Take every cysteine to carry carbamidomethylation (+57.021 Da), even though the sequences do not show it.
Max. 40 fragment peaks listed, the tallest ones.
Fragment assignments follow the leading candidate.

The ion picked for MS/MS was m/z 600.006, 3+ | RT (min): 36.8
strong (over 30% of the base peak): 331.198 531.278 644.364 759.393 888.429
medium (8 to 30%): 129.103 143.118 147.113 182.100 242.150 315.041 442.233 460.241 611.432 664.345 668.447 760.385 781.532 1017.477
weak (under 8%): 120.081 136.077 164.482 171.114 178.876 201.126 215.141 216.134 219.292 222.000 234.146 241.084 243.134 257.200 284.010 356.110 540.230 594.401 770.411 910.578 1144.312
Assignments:
m/z 331.20: y3
m/z 531.28: y5
m/z 888.43: y8
m/z 759.39: y7
m/z 644.36: y6
m/z 460.24: y4
m/z 129.10: b2^2
m/z 1017.48: y9
m/z 781.53: b7
m/z 242.15: LQ internal
m/z 143.12: LG-CO internal
m/z 611.43: b5
m/z 442.23: y4-H2O
m/z 668.45: b6
m/z 147.11: y1
m/z 910.58: b8
m/z 171.11: LG internal
m/z 234.15: y2
m/z 594.40: b5-NH3
m/z 216.13: y2-H2O
m/z 243.13: IE internal
m/z 257.20: b2
m/z 215.14: IE-CO internal
ID: KKLQLGIEEDLAEPSK
Estimated probability: 99%
Calculated monoisotopic mass: 1796.9884 Da
Intensity explained: 80%
Organism: Homo sapiens
Precursor neutral mass: 1796.996 Da
Order taken from the database: L3-L5

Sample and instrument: The biological source of the sample is Homo sapiens. Peptide fragmentation: HCD.